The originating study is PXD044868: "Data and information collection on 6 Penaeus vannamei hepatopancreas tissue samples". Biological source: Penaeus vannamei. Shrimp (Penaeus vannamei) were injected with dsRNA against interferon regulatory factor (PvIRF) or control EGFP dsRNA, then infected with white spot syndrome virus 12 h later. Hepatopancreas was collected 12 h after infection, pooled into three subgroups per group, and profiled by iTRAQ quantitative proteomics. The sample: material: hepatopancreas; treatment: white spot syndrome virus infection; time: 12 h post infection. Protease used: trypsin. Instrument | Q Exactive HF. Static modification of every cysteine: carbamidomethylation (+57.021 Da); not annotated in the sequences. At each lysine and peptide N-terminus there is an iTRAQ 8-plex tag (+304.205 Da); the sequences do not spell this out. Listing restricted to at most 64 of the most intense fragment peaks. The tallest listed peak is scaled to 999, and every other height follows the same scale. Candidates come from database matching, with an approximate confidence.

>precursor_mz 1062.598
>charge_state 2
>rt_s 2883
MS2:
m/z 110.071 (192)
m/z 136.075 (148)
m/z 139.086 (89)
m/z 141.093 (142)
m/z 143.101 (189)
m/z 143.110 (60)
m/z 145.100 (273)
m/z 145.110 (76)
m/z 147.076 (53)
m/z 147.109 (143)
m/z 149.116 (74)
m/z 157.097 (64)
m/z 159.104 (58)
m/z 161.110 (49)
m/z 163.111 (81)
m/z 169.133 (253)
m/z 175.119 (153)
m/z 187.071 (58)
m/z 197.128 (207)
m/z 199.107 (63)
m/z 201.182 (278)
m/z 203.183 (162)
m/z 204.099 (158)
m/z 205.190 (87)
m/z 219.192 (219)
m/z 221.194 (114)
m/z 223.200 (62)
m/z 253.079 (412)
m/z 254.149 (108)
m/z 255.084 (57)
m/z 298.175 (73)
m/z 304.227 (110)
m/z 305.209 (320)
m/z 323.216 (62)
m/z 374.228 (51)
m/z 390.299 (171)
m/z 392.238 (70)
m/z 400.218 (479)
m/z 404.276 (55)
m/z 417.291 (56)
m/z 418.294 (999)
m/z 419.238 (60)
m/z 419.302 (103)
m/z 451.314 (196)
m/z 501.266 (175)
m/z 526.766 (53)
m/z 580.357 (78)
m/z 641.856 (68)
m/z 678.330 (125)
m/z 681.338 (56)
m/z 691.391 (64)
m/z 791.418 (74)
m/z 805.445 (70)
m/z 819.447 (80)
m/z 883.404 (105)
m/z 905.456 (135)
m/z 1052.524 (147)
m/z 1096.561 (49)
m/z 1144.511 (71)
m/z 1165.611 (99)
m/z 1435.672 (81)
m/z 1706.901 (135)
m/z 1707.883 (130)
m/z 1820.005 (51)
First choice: LPEGTIICNLEEK
Est. probability: 60%
Fragment ions: 305.209: cleaved tag | 390.299: a1+ | 418.294: b1+ | 451.314: y1+ | 580.357: y2+ | 691.391: y3-H2O+ | 805.445: y4-NH3+ | 1096.561: y6+ | 1706.901: y12+